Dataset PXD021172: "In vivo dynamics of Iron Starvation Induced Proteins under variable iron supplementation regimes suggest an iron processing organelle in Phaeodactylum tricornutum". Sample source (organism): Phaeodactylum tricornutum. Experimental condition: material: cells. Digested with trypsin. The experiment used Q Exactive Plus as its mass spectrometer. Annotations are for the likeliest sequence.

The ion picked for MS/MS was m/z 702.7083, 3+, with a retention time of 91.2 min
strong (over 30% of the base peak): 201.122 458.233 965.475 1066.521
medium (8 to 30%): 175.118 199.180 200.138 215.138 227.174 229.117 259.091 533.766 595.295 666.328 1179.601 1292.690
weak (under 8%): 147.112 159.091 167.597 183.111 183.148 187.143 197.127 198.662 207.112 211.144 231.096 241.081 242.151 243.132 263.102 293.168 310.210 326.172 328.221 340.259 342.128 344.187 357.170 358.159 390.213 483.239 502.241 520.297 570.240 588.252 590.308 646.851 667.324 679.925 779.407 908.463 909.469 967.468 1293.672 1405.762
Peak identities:
y1 +R: 175.118
y4 +PGE: 458.233
y5 +H: 595.295
y6 +A: 666.328
y7 +I: 779.407
y7++: 390.213
y8 +E: 908.463
y9 +G: 965.475
y9++: 483.239
y10 +T: 1066.521
y10++: 533.766
y11 +L: 1179.601
y11++: 590.308
y12 +L: 1292.690
y12++: 646.851
y13 +L: 1405.762
b2 +DL: 229.117
b3 +E: 358.159
b5 +ET: 588.252
b5-H2O: 570.240
a2: 201.122
int(TI-CO): 187.143
int(TI-H2O): 197.127
int(IL-CO): 199.180
int(TI): 215.138
int(IL): 227.174
int(ET): 231.096
int(EE-H2O): 241.081
int(LE): 243.132
int(EE): 259.091
int(TIL-H2O): 310.210
int(TIL): 328.221
int(ILL): 340.259
Peptide candidates:
1. DLEETILLLTGEIAHPGER, confident
Mods: none
Elemental formula: C92H152N24O32
Cleavages seen: 14 of 18
Protein: Uncharacterized protein (PHATRDRAFT_42497, B7FRH8)
Species: Phaeodactylum tricornutum
Neutral mass: 2105.103 Da